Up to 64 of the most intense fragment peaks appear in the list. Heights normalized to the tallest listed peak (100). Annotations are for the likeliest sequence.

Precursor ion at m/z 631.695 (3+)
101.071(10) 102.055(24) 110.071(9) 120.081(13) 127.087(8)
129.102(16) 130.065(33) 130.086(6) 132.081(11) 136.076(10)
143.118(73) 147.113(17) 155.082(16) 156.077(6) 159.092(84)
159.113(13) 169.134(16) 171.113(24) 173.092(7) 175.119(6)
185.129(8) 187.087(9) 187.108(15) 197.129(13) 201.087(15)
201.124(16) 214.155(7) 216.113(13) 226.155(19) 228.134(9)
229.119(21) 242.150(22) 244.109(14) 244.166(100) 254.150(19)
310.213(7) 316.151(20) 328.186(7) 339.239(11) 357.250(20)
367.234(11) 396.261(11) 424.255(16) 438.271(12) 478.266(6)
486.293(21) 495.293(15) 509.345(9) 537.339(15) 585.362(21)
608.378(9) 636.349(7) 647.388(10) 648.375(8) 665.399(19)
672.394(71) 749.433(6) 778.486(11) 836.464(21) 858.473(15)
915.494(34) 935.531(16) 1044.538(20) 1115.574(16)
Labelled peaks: 101.071 imm(Q), 102.055 imm(E), 127.087 internal-GP-CO, 129.102 y(1)-H2O, 130.086 y(1)-NH3, 143.118 a(2), 147.113 y(1), 155.082 internal-GP, 159.092 imm(W), 159.113 internal-SV-CO, 169.134 internal-PV-CO, 171.113 b(2), 173.092 internal-AE-CO, 185.129 internal-IA, 187.108 internal-SV, 197.129 internal-PV, 201.087 internal-AE, 201.124 internal-VE-CO, 214.155 internal-LQ-CO, 216.113 internal-GW-CO, 226.155 y(2)-H2O, 228.134 b(3), 229.119 internal-VE, 242.150 internal-LQ, 244.109 internal-GW, 244.166 y(2), 254.150 internal-GPV, 310.213 internal-PVL, 316.151 internal-SVE, 328.186 y(6)-NH3^2, 339.239 y(3)-H2O, 357.250 y(3), 367.234 internal-LGPV, 396.261 a(5), 424.255 b(5), 438.271 internal-PVLQ, 486.293 y(4), 509.345 a(6), 537.339 b(6), 585.362 y(5), 647.388 b(7)-H2O, 648.375 b(7)-NH3, 665.399 b(7), 672.394 y(6), 778.486 b(8), 858.473 y(7), 915.494 y(8), 1044.538 y(9), 1115.574 y(10)
Best hit: GLGPVLQIAEGWSVELPK, probability 0.90
Molecular formula: C88H141N21O25

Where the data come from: Proteins were digested with trypsin. The data were collected using HCD fragmentation.